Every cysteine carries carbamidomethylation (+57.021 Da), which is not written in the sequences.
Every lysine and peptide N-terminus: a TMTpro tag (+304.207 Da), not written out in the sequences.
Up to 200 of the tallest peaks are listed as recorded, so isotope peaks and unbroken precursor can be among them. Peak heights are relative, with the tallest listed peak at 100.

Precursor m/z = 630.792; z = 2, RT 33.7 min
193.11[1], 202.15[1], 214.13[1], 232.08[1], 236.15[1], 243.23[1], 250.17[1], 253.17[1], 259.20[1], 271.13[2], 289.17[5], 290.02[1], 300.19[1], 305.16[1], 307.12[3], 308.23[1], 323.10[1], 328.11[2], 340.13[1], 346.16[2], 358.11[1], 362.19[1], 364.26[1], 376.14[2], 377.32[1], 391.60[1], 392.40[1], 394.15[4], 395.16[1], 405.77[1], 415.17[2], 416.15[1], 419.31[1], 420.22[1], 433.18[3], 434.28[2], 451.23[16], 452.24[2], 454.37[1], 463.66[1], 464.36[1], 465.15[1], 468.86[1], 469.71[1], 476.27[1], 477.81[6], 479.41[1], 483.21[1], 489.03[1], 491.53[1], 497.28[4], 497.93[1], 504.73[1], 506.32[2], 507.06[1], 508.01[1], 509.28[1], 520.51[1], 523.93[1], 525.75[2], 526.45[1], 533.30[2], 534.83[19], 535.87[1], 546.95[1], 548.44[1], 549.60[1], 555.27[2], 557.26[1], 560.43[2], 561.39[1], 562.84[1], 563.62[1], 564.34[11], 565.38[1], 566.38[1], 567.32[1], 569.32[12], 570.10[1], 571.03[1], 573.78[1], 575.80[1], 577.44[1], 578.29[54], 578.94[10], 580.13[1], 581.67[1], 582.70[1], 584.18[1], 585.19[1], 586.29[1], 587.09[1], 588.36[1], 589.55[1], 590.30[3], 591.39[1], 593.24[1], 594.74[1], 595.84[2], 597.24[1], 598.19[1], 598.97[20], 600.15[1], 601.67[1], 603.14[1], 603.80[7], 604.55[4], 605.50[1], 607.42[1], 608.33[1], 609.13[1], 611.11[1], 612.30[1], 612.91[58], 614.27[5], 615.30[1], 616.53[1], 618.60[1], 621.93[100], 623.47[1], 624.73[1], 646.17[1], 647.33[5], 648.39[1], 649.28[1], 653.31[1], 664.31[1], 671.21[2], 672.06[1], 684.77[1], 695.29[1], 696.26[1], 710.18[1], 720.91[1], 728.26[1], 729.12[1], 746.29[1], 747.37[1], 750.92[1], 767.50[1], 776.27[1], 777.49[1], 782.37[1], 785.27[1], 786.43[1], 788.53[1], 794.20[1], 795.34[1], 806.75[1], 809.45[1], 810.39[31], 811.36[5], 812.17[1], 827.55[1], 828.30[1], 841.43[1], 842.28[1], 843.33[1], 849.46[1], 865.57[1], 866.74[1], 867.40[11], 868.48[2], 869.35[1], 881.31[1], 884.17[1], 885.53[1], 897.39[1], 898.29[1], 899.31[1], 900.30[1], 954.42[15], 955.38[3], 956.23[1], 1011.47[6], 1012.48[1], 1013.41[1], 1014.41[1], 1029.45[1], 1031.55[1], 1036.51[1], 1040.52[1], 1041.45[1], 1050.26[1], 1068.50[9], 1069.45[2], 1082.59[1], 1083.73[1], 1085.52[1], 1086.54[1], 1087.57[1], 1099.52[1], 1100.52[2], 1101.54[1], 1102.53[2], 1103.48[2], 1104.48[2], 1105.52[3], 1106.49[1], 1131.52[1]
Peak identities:
mz,ion
307.12,y4
394.15,y5 +S
451.23,y6 +G
614.27,y7 +Y
590.30,b5
647.33,b6 +G
810.39,b7 +Y
867.40,b8 +G
954.42,b9 +S
1011.47,b10 +G
1068.50,b11 +G
289.17,y4-H2O
433.18,y6-H2O
621.93,p-H2O++
395.16,y5 isotope
452.24,y6 isotope
591.39,b5 isotope
615.30,y7 isotope
648.39,b6 isotope
811.36,b7 isotope
868.48,b8 isotope
955.38,b9 isotope
1012.48,b10 isotope
1069.45,b11 isotope
Peptide matches:
- GGGGGGYGSGGSS (99%)
PTMs: only the fixed ones | Molecular formula: C44[13C]7H78N14[15N]2O21 | Theoretical neutral mass: 1259.5703 Da | Share of listed intensity explained: 43% | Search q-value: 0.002 | Organism: Homo sapiens | Precursor neutral mass: 1259.569 Da | Termini: one end was not made by the enzyme

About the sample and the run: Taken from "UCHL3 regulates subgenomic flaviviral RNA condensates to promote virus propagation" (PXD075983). Species: Homo sapiens. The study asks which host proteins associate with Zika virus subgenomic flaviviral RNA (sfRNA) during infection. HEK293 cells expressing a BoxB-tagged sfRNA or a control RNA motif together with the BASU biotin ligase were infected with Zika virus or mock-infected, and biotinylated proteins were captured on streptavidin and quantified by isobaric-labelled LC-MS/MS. Sample details: strain: HEK293; material: streptavidin pulldown of cell lysate; extract: biotinylated proteins (BASU proximity labelling, streptavidin enrichment); mixed conditions: ZIKV sfRNA-BoxB or control RNA motif, Zika virus or mock infection. Digested with trypsin. Spectra from Q Exactive HF, fragmentation method CID. Fragment m/z values are accurate only to about 0.5.